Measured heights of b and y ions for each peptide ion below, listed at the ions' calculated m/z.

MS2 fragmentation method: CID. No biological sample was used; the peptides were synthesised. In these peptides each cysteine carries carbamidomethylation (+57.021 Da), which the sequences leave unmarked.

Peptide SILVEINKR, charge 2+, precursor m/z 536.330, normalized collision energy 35
175.119	5	y1
201.123	19	b2
303.214	2	y2
314.207	21	b3
330.195	5	y5²⁺
379.730	19	y6²⁺
413.276	5	b4
417.257	10	y3
436.272	100	y7²⁺
492.814	7	y8²⁺
530.341	12	y4
542.318	1	b5
659.383	67	y5
758.452	47	y6
871.536	34	y7
897.540	2	b8

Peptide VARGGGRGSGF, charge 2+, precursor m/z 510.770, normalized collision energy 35
166.086	11	y1
171.113	3	b2
223.108	9	y2
310.140	9	y3
319.156	9	y7²⁺
327.214	47	b3
347.667	2	y8²⁺
356.204	9	b8²⁺
367.161	7	y4
384.235	2	b4
399.720	2	b9²⁺
425.718	15	y9²⁺
428.231	31	b10²⁺
441.257	6	b5
461.236	11	y10²⁺
498.278	20	b6
580.284	2	y6
637.305	22	y7
694.327	100	y8
855.454	2	b10
921.465	2	y10

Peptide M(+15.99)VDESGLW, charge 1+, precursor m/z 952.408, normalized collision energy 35
318.181	1	y2
362.138	7	b3
462.235	2	y4
491.181	10	b4
578.213	8	b5
591.277	3	y5
635.234	10	b6
706.304	7	y6
748.318	100	b7

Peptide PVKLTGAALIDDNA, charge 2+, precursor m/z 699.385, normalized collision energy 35
204.098	1	y2
319.125	5	y3
325.223	7	b3
369.729	3	b8²⁺
426.271	7	b9²⁺
434.152	11	y4
438.307	8	b4
482.813	5	b10²⁺
539.355	25	b5
540.327	14	b11²⁺
547.236	20	y5
596.377	11	b6
597.840	36	b12²⁺
601.325	5	y12²⁺
650.859	25	y13²⁺
654.862	100	b13²⁺
660.320	27	y6
667.414	47	b7
731.357	11	y7
738.451	31	b8
802.394	5	y8
851.535	51	b9
859.416	12	y9
960.463	8	y10
964.619	63	b10
1073.547	9	y11
1079.646	22	b11
1194.673	16	b12
1201.642	12	y12

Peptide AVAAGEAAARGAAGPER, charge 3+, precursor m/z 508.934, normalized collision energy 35
171.113	4	b2
242.150	3	b3
313.187	3	b4
401.214	2	y3
407.220	1	y8²⁺
434.735	11	b10²⁺
442.738	2	y9²⁺
458.236	6	y4
463.246	3	b11²⁺
478.257	2	y10²⁺
499.251	8	b6
529.273	6	y5
534.283	11	b13²⁺
562.794	3	b14²⁺
578.297	3	y12²⁺
606.808	27	y13²⁺
642.326	18	y14²⁺
657.331	7	y7
677.845	100	y15²⁺

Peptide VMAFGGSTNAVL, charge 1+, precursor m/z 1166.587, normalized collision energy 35
563.265	2	b6
604.330	1	y6
650.297	2	b7
661.352	1	y7
718.373	6	y8
751.344	4	b8
865.441	19	y9
936.479	56	y10
1035.493	100	b11
1067.519	1	y11

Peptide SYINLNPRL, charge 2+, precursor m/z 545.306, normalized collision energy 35
251.103	44	b2
288.203	4	y2
364.187	23	b3
385.256	91	y3
420.259	62	y7²⁺
478.230	14	b4
479.759	30	b8²⁺
499.299	100	y4
501.790	4	y8²⁺
591.314	37	b5
612.383	32	y5
705.357	34	b6
726.426	78	y6
802.409	2	b7
839.510	57	y7
958.510	3	b8